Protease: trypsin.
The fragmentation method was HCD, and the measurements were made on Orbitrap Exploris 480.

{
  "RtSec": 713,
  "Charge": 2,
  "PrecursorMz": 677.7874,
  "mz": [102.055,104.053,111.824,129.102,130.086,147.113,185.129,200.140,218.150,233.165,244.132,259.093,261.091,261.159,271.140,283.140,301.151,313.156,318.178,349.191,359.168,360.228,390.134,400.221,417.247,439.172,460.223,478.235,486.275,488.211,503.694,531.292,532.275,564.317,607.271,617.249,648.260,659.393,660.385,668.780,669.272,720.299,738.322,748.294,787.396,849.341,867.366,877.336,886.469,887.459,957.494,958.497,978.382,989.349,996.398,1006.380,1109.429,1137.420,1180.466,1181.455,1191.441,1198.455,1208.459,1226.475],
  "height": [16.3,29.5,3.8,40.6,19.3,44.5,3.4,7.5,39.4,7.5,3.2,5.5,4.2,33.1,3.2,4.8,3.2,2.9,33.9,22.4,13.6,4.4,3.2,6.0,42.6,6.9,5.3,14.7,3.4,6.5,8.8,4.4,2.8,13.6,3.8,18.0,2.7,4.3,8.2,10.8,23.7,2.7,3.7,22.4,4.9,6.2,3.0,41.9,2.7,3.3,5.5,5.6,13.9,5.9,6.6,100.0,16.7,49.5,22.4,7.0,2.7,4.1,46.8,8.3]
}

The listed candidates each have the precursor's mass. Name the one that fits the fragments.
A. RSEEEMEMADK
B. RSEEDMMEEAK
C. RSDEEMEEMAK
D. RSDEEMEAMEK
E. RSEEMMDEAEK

C, that is, RSDEEMEEMAK.

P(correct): 0.99
Peak identities:
102.055,imm(E)
104.053,imm(M)
129.102,y1-H2O
130.086,y1-NH3
147.113,y1
200.140,y2-H2O
218.150,y2
259.093,int(EE)
261.091,int(EM)
349.191,y3
359.168,b3
390.134,int(EEM)
439.172,b7 2+
460.223,y4-H2O
478.235,y4
488.211,b4
503.694,b8 2+
607.271,y5
617.249,b5
668.780,parent-H2O 2+
669.272,parent-NH3 2+
720.299,a6
738.322,y6
748.294,b6
849.341,y7-H2O
867.366,y7
877.336,b7
978.382,a8
989.349,b8-NH3
996.398,y8
1006.380,b8
1109.429,a9
1137.420,b9
1180.466,a10
1191.441,b10-NH3
1198.455,y10
1208.459,b10